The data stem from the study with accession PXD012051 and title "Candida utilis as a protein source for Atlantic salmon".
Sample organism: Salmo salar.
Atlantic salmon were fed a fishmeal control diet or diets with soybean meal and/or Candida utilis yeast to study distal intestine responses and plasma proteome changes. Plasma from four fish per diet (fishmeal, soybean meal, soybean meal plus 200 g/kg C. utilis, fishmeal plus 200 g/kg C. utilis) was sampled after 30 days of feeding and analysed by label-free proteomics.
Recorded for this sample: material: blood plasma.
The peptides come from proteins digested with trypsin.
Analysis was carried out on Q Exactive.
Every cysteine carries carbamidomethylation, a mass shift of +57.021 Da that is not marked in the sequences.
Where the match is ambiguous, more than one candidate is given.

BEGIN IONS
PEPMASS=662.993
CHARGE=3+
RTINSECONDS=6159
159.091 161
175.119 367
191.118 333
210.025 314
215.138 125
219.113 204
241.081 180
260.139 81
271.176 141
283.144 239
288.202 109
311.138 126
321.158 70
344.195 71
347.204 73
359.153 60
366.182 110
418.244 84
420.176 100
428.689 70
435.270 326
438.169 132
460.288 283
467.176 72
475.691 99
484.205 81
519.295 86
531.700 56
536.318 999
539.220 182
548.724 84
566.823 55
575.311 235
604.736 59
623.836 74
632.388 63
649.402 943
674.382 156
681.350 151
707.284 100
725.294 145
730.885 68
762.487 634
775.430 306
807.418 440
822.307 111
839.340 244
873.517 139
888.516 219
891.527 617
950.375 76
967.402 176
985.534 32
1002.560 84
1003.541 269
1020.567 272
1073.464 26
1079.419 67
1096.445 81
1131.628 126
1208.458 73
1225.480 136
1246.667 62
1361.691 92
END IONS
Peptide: NGEHTWNQEELLTFLR, 99%
Calculated monoisotopic mass: 1985.9595 Da | Matched intensity: 62% | Bond coverage: 12 of 15 | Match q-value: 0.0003 | Measured neutral mass: 1985.957 Da | Stretches of unproven order: N1-H4
Annotation: 159.091 (imm(W)); 175.119 (y1+); 215.138 (int(LT)); 271.176 (y2-NH3+); 288.202 (y2+); 418.244 (y3-NH3+); 420.176 (b7++); 435.270 (y3+); 438.169 (b4+); 475.691 (b8-NH3++); 484.205 (b8++); 519.295 (y4-NH3+); 536.318 (y4+); 539.220 (b5+); 548.724 (b9++); 604.736 (b10-NH3++); 649.402 (y5+); 707.284 (b6-H2O+); 725.294 (b6+); 762.487 (y6+); 822.307 (b7-NH3+); 839.340 (b7+); 873.517 (y7-H2O+); 891.527 (y7+); 950.375 (b8-NH3+); 967.402 (b8+); 1002.560 (y8-H2O+); 1003.541 (y8-NH3+); 1020.567 (y8+); 1079.419 (b9-NH3+); 1096.445 (b9+); 1208.458 (b10-NH3+); 1225.480 (b10+)